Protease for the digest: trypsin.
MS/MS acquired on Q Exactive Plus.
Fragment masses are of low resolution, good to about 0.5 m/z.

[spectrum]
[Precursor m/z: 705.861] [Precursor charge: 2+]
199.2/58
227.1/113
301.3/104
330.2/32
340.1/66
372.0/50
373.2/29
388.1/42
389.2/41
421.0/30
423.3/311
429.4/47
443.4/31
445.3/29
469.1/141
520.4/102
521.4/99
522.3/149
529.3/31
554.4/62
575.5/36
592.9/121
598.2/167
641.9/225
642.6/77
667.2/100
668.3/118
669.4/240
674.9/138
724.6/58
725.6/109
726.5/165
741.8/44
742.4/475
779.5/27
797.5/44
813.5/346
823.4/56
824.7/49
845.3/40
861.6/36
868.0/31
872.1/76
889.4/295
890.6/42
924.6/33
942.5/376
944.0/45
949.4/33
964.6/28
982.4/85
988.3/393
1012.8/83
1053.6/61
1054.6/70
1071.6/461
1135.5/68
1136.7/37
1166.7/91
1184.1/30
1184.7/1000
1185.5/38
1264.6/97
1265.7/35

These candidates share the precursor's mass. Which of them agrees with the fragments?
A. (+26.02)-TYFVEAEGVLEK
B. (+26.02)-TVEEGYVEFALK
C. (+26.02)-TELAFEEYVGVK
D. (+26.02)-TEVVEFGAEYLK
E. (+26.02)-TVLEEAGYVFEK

Answer E: (+26.02)-TVLEEAGYVFEK.

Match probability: 90%
Peak annotations: y3 (423.3) | y4 (522.3) | y6 (742.4) | y7 (813.5) | y8 (942.5) | y9 (1071.6) | y10 (1184.7) | y10^2+ (592.9) | y11^2+ (642.6) | b2 (227.1) | b3 (340.1) | b4 (469.1) | b5 (598.2) | b6 (669.4) | b7 (726.5) | b8 (889.4) | b9 (988.3) | b10 (1135.5) | b11 (1264.6) | y5-H2O (667.2) | y5-NH3 (668.3) | y8-H2O (924.6) | y9-H2O (1053.6) | y9-NH3 (1054.6) | y10-H2O (1166.7) | a2 (199.2) | y10 iso1 (1185.5)